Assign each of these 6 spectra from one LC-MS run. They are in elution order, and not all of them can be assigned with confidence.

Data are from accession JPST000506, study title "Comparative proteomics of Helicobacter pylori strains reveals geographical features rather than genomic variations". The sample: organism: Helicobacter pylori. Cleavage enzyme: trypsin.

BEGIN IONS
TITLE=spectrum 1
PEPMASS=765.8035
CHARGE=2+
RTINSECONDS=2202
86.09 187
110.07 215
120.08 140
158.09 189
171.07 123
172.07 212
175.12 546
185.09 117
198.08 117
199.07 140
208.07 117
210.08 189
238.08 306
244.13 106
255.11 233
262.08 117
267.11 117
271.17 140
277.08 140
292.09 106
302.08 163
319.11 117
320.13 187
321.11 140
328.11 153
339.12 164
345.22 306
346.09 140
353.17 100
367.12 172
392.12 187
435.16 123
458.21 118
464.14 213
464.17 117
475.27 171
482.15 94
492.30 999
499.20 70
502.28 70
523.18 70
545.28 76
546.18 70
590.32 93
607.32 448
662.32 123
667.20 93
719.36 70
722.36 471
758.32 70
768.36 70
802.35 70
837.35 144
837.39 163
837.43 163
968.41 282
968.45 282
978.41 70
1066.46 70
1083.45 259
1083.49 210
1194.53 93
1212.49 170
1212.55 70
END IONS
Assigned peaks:
y1 +R	175.12
y3 +GL	345.22
y4 +F	492.30
y5 +D	607.32
y6 +D	722.36
y7 +D	837.39
y8 +M	968.41
y9 +D	1083.45
y10 +E	1212.49
b2 +GN	172.07
b3 +M(ox)	319.11
y1-NH3	158.09
y2-NH3	271.17
y4-NH3	475.27
y5-NH3	590.32
y6-NH3^2+	353.17
y9-NH3	1066.46
b3-CH4SO	255.11
b3-NH3	302.08
int NM(ox)	262.08
int M(ox)E	277.08
int DFG	320.13
int DDD	346.09
int M(ox)ED	392.12
int DDFG	435.16
immonium L/I	86.09
Peptide matches: {"GNM(ox)EDMDDDFGLR": "99%"}
Monoisotopic mass: 1529.5763 Da

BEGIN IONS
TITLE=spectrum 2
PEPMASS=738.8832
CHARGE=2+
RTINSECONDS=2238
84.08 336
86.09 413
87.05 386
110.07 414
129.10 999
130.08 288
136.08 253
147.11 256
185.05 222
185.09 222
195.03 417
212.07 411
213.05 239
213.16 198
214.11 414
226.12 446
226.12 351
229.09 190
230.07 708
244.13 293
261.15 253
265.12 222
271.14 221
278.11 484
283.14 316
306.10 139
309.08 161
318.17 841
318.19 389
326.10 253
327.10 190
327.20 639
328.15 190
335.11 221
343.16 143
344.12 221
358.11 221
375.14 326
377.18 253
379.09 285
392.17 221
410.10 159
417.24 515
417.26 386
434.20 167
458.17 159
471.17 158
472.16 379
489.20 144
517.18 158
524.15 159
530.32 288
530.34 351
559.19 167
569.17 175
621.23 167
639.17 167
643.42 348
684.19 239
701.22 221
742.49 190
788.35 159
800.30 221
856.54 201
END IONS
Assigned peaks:
y1 +K	147.11
y2 +N	261.15
y3 +G	318.17
y4 +V	417.24
y5 +I	530.32
y6 +L	643.42
y7 +V	742.49
y8 +N	856.54
b2 +DN	230.07
b3 +N	344.12
b4 +N	458.17
b5 +Y	621.23
y1-H2O	129.10
y1-NH3	130.08
y2-NH3	244.13
b2-H2O	212.07
b2-NH3	213.05
b3-H2O	326.10
b3-NH3	327.10
int VGN	271.14
int NVL	327.20
int YNV	377.18
immonium K-NH3	84.08
immonium L/I	86.09
immonium N	87.05
immonium Y	136.08
Peptide matches: {"DNNNYNVLIVGNK": "99%"}
Monoisotopic mass: 1475.7369 Da; Protein: Phosphoribosylamine--glycine ligase (purD, O25817); Taxon: Helicobacter pylori

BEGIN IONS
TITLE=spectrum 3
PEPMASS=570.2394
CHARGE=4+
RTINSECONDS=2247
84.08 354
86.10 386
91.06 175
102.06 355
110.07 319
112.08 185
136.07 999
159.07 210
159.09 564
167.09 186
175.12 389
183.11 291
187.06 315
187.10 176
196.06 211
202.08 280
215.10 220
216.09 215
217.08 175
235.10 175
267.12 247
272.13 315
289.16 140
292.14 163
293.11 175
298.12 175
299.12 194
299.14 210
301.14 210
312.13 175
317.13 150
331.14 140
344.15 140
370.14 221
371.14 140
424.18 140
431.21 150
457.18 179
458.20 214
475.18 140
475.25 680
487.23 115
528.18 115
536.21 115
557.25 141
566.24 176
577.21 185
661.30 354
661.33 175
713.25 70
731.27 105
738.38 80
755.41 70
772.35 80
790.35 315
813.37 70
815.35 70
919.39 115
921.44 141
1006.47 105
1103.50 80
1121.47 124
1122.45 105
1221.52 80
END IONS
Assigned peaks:
y1 +R	175.12
y2 +N	289.16
y3 +W	475.25
y5 +GE	661.30
y5^2+	331.14
y6 +E	790.35
y7 +E	919.39
y9 +DS	1121.47
b2 +DA	187.06
b5 +SNS	475.18
y2-NH3	272.13
y3-NH3	458.20
y6-H2O	772.35
b4-H2O	370.14
b5-H2O	457.18
a2	159.07
int EVD	344.15
immonium E	102.06
Peptide matches: {"DASNSQYYEVDSEEGEWNR": "99%"}
Monoisotopic mass: 2276.9094 Da; Protein: Glutamine synthetase (glnA, P94845); Taxon: Helicobacter pylori

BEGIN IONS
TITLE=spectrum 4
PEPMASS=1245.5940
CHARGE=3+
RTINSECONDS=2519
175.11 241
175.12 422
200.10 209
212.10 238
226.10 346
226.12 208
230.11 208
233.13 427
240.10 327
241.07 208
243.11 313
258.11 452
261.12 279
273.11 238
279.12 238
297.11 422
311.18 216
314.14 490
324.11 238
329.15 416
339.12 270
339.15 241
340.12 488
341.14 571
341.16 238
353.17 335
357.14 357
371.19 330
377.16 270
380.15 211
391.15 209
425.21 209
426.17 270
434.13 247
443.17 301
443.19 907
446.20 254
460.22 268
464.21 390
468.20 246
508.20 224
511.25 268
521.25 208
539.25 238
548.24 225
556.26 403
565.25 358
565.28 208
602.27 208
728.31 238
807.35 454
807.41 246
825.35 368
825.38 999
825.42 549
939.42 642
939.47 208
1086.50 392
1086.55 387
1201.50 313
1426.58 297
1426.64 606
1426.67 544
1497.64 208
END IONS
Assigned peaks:
y1 +R	175.12
y4 +SSD	464.21
y5 +T	565.25
y6 +Y	728.31
y7 +P	825.38
y8 +N	939.42
y9 +F	1086.50
y10 +D	1201.50
y12 +PQ	1426.64
y13 +A	1497.64
b3 +NAQ	314.14
b4 +E	443.19
b5 +I	556.26
y2-NH3	273.11
y4-H2O	446.20
y5-NH3	548.24
y7-H2O	807.35
b3-NH3	297.11
b4-NH3	426.17
b5-NH3	539.25
int PQD	341.14
int QEI	371.19
int TSSD	391.15
Peptide matches: {"NAQEIVTQAQSLNNQQNNQNAPQDFNPYTSSDR": "90%"}
Monoisotopic mass: 3733.6953 Da; Protein: Outer membrane protein HopZ (hopZ, A0A377RNP4); Taxon: Helicobacter pylori

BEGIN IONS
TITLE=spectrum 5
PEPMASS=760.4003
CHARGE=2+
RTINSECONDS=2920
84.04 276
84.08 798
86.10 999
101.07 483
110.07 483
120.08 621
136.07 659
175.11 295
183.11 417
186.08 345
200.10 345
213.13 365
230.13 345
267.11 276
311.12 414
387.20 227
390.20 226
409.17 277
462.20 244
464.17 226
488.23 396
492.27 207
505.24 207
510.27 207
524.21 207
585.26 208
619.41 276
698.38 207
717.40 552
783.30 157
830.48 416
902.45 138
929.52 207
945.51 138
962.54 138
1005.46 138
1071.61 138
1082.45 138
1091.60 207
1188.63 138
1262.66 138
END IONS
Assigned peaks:
y4	390.20
y5 +D	505.24
y7 +LV	717.40
y8 +L	830.48
y9 +V	929.52
y5-NH3	488.23
int AQFD	462.20
immonium L/I	86.10
Peptide matches: {"EAQFDVLLVDSAGR": "60%", "EAQFDVLIVDSAGR": "30%"}

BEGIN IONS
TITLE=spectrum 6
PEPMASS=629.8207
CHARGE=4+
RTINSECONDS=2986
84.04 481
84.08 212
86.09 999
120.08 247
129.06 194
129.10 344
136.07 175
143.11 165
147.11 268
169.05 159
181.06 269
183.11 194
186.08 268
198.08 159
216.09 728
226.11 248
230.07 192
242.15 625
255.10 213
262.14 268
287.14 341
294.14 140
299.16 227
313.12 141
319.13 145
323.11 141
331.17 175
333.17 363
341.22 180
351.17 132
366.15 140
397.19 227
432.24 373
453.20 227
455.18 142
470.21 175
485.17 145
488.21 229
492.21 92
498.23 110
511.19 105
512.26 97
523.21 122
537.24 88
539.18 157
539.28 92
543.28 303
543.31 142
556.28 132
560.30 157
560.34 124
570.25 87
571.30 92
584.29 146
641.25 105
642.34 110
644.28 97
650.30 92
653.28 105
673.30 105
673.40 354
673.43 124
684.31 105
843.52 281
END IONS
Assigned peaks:
y2 +DK	262.14
y3 +A	333.17
y4 +V	432.24
y5 +Q	560.30
y6 +I	673.40
b2 +SQ	216.09
b3 +A	287.14
b5 +NS	488.21
y5-NH3	543.28
b2-H2O	198.08
b5-H2O	470.21
int IQV	341.22
immonium Q-NH3	84.04
immonium K-NH3	84.08
Peptide matches: {"SQANSLGQAIANTNDGMGIIQVADK": "90%"}
Monoisotopic mass: 2515.2337 Da